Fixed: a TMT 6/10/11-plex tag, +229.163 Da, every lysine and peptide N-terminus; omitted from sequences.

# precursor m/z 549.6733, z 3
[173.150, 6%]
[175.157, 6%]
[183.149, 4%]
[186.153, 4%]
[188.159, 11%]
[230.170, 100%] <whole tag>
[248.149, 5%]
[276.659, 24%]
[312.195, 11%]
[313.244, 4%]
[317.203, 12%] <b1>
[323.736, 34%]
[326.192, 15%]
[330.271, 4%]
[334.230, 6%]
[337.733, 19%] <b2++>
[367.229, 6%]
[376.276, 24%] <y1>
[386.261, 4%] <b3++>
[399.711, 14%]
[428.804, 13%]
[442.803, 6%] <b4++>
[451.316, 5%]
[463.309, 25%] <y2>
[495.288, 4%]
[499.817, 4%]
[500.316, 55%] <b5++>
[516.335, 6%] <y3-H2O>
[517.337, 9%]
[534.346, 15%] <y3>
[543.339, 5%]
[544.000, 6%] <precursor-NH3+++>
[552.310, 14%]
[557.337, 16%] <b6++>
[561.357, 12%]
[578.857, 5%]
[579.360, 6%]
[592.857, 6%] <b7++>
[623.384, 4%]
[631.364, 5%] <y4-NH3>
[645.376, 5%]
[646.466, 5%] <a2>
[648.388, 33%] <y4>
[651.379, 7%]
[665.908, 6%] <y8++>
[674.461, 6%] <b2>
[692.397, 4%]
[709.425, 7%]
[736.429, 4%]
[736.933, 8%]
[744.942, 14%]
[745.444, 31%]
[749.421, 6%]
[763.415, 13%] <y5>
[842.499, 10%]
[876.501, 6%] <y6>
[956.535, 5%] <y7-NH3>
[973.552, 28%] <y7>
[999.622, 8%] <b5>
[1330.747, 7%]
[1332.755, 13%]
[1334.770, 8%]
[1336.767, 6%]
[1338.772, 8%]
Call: SKPLDNASK
Probability: 99%
Elemental formula: C64[13C]12H130N15[15N]3O21; Theoretical neutral mass: 1645.9972 Da; Explained intensity: 52%; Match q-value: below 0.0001; Protein match: Syntaxin-binding protein 3 (STXBP3, O00186); Residues: 198-206; Species: Homo sapiens; Observed mass: 1645.998 Da; Order not fixed by the main ion series: none

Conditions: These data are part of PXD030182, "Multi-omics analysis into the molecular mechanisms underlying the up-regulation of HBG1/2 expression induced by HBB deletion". The sample is from Homo sapiens. Conditions of this sample: strain: HUDEP2; material: cells; mixed conditions: wild type and HBB knockout. Protease for the digest: trypsin. The peptide ions were fragmented by HCD; the mass spectrometer was LTQ Orbitrap.